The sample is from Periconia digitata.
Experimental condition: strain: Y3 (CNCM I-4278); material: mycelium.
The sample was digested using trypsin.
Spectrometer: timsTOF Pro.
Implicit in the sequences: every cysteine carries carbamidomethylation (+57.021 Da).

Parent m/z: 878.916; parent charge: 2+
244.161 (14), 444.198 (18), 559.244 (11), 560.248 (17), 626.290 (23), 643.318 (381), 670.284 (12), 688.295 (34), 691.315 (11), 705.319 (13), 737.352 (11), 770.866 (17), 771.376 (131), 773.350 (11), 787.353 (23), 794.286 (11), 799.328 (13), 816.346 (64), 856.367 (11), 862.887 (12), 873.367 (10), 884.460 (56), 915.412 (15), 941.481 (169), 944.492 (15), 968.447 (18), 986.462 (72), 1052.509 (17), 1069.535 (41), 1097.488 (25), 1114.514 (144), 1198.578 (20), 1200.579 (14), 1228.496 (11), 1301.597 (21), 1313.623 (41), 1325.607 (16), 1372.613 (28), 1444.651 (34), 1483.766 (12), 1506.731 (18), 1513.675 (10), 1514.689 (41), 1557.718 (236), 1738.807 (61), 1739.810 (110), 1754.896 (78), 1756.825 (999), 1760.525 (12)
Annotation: 244.161 [y2 +PK], 643.318 [y6], 771.376 [y7 +Q], 884.460 [y8 +L], 941.481 [y9 +G], 1069.535 [y10 +Q], 1198.578 [y11 +E], 1313.623 [y12 +D], 1444.651 [y13 +M], 1557.718 [y14 +L], 559.244 [b5], 688.295 [b6 +E], 816.346 [b7 +Q], 873.367 [b8 +G], 986.462 [b9 +L], 1114.514 [b10 +Q], 1325.607 [b12 +PN], 1513.675 [b14 +GM], 626.290 [y6-NH3], 1052.509 [y10-NH3], 770.866 [y14-NH3++], 670.284 [b6-H2O], 799.328 [b7-NH3], 968.447 [b9-H2O], 1097.488 [b10-NH3], 1756.825 [precursor]
Proposed sequence: AQLMDEQGLQPNGMPK
Conf.: 99%
Other candidates: n/a
Chemical formula: C73H121N21O25S2 | Explained intensity: 82% | Bonds covered: 11 of 15 | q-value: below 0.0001 | Protein match: glutathione transferase (PDIGIT_LOCUS4452, A0A9W4UBV0) | Residues: 212-227 | Organism: Periconia digitata | Precursor neutral mass: 1755.817 Da | Residues whose order the peaks leave open: A1-Q2, P11-N12, G13-M14, P15-K16